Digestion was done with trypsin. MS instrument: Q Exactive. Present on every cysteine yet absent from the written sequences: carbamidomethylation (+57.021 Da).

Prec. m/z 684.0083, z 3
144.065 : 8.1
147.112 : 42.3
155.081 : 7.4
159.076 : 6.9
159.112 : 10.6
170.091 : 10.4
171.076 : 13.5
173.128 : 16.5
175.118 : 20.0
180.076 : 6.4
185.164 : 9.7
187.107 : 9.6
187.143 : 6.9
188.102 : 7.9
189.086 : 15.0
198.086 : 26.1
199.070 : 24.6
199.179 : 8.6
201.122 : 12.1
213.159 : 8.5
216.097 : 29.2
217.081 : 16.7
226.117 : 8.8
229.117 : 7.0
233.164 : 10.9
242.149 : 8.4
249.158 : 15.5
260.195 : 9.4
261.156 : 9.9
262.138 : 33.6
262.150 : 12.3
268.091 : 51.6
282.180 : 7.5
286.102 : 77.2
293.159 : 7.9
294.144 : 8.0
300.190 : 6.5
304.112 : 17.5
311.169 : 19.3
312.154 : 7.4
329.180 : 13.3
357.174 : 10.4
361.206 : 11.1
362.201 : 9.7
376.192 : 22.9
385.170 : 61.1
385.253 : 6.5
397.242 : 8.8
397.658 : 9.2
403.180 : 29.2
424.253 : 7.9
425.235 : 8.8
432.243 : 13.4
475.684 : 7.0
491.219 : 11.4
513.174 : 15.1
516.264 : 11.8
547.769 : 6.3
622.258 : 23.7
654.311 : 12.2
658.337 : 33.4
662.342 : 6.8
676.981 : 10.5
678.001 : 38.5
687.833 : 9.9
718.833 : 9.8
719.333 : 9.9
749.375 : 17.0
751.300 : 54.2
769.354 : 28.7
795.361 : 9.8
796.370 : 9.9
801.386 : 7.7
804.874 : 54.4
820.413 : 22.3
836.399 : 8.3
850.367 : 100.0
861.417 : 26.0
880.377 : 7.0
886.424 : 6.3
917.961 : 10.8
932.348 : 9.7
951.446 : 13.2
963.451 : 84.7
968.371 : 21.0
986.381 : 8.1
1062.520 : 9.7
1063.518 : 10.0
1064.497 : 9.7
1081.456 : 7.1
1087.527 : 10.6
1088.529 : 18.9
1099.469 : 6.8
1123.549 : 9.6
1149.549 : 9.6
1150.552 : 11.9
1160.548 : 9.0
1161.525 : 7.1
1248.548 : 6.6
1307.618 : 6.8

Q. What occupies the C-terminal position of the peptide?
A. K, that is, lysine.

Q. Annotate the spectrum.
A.
y1+ +K: 147.112
y2+ +D: 262.138
y3+ +V: 361.206
y4+ +A: 432.243
y6+ +PE: 658.337
y11+: 1160.548
y12+ +F: 1307.618
y12++: 654.311
y13++ +E: 718.833
y14++ +T: 769.354
y15++ +A: 804.874
y16++ +I: 861.417
y17++ +I: 917.961
b2+ +QS: 216.097
b3+ +I: 329.180
b2-H2O+: 198.086
b2-NH3+: 199.070
b3-H2O+: 311.169
b3-NH3+: 312.154
b4-H2O+: 424.253
b4-NH3+: 425.235
b13-H2O++: 687.833
b16-H2O++: 836.399
b17-NH3++: 886.424
a2+: 188.102
parent-H2O+++: 678.001
y13++ isotope: 719.333

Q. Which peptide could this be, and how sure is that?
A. QSIIATEFGSSRDPEAVDK
Confidence in the match: confident

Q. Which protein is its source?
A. Inositol-1-monophosphatase (IMPA1, A0A671Z4X4), residues 156 to 174.